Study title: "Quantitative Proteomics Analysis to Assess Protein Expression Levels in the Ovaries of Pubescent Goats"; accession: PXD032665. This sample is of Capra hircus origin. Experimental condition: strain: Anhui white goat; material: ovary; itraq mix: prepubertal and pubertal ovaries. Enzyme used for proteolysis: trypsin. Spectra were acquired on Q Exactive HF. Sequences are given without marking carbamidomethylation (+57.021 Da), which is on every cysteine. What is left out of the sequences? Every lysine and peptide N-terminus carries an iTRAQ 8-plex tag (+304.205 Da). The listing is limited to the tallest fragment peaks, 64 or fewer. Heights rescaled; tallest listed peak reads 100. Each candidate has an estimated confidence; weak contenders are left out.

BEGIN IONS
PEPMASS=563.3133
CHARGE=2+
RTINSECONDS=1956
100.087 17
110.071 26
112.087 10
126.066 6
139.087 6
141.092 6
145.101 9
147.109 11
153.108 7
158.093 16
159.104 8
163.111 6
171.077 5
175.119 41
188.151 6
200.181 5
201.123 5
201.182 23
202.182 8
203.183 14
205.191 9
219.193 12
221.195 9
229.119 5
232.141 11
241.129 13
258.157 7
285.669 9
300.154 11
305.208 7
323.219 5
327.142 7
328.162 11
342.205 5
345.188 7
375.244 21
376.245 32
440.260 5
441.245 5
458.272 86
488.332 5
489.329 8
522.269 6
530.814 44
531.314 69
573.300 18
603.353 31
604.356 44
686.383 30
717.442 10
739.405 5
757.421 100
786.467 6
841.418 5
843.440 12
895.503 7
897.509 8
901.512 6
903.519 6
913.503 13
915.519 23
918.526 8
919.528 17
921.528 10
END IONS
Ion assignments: 112.09 immonium R-NH3, 158.09 y1-NH3, 175.12 y1, 305.21 intact tag, 345.19 y3-CH4SO, 376.25 b1, 458.27 y4-CH4SO, 489.33 b2, 522.27 y4, 531.31 prec-CH4SO^2, 573.30 y5-CH4SO, 604.36 b3, 686.38 y6-CH4SO, 717.44 b4, 786.47 b5-H2O
Possible peptides:
* ALDLSM[+15.9949]R - 0.95
Elemental formula: C40[13C]7H84N13[15N]O15S
Monoisotopic mass: 1124.6166 Da
Error: -4.1 ppm
Explained intensity: 39%
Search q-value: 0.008